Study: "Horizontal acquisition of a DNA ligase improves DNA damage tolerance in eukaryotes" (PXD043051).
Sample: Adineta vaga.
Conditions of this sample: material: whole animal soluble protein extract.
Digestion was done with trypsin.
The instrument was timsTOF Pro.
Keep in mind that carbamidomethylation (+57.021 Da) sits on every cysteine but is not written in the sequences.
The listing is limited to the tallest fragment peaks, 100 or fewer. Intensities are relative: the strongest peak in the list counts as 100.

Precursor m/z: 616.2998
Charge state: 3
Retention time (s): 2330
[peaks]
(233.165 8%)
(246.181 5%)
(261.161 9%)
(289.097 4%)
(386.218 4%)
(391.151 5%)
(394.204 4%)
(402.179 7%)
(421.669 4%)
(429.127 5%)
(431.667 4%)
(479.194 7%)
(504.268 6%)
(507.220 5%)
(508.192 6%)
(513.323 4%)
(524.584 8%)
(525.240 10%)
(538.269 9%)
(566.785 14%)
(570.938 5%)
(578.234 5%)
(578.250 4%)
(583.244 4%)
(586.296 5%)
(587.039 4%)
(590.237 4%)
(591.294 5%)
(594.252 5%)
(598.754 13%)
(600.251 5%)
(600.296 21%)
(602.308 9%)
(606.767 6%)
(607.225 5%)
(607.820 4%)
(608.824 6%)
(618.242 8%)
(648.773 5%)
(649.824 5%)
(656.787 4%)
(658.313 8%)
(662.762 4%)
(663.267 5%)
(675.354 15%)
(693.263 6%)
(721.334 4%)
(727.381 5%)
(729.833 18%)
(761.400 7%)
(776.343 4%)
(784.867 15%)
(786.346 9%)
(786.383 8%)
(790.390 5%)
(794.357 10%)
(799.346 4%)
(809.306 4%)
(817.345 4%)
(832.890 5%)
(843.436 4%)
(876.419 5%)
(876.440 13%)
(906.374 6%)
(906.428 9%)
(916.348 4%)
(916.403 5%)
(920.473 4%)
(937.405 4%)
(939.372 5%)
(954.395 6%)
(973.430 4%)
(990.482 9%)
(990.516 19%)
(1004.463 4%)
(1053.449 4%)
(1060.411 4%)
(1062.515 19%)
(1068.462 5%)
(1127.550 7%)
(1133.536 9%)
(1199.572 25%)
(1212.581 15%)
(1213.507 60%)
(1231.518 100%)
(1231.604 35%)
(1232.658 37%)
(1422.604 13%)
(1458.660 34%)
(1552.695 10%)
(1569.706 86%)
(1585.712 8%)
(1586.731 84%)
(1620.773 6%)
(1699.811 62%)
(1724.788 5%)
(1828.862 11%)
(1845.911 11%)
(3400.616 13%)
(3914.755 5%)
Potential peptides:
#1 FLQCVHWDKEEEVK	99%
Mods: only the fixed ones
Chemical formula: C83H123N21O25S
Intensity explained: 38%
Backbone bonds with an ion: 10 of 13
Assigned peaks:
y12-NH3	1569.706
y12	1586.731
y13	1699.811
y11	1458.660
y9	1199.572
y9 2+	600.296
y8	1062.515
y11 2+	729.833
y12-H2O 2+	784.867
y7	876.440
b2	261.161
a2	233.165
internal LQC	402.179
y6	761.400
y4	504.268
y10 2+	649.824
y2	246.181
y9-H2O 2+	591.294
b8-H2O	1068.462
y11-NH3 2+	721.334
internal CVHW	583.244